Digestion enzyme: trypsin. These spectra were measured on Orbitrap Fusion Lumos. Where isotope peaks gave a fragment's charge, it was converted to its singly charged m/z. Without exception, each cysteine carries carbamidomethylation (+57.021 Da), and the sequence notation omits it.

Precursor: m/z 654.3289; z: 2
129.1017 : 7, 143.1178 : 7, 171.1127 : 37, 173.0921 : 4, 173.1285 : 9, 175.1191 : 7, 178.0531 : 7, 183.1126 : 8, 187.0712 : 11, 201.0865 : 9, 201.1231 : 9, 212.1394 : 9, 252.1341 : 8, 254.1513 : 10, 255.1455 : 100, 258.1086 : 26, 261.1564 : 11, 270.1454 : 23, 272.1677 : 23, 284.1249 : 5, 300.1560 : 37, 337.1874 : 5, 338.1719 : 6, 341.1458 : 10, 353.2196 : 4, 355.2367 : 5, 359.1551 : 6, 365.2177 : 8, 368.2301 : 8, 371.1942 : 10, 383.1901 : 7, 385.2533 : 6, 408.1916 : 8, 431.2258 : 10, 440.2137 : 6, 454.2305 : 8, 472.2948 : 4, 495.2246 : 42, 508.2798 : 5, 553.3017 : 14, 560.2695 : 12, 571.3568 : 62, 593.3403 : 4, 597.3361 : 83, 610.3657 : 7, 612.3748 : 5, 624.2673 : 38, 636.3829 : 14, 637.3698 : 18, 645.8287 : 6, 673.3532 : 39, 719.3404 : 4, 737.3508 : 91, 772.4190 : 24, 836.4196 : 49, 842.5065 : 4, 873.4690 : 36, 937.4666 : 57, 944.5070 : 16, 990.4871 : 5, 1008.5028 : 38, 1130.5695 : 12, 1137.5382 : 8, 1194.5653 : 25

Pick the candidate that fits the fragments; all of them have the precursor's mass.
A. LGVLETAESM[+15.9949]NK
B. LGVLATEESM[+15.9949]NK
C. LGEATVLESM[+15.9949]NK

Option C, LGEATVLESM[+15.9949]NK.

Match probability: 0.99
Fragment assignments: {"129.1017": "y1-H2O", "143.1178": "a2", "171.1127": "b2", "173.0921": "internal-AT", "173.1285": "internal-TV-CO", "183.1126": "internal-TV-H2O", "187.0712": "internal-GE", "201.0865": "internal-EA", "201.1231": "internal-TV", "258.1086": "internal-GEA", "261.1564": "y2", "300.1560": "b3", "359.1551": "internal-GEAT", "371.1942": "b4", "408.1916": "y3", "431.2258": "y4-CH4SO", "454.2305": "b5-H2O", "495.2246": "y4", "553.3017": "b6-H2O", "560.2695": "y10-H2O²⁺", "624.2673": "y5", "673.3532": "y6-CH4SO", "719.3404": "y6-H2O", "737.3508": "y6", "772.4190": "y7-CH4SO", "836.4196": "y7", "873.4690": "y8-CH4SO", "937.4666": "y8", "944.5070": "y9-CH4SO", "990.4871": "y9-H2O", "1008.5028": "y9", "1130.5695": "y11-CH4SO", "1137.5382": "y10", "1194.5653": "y11"}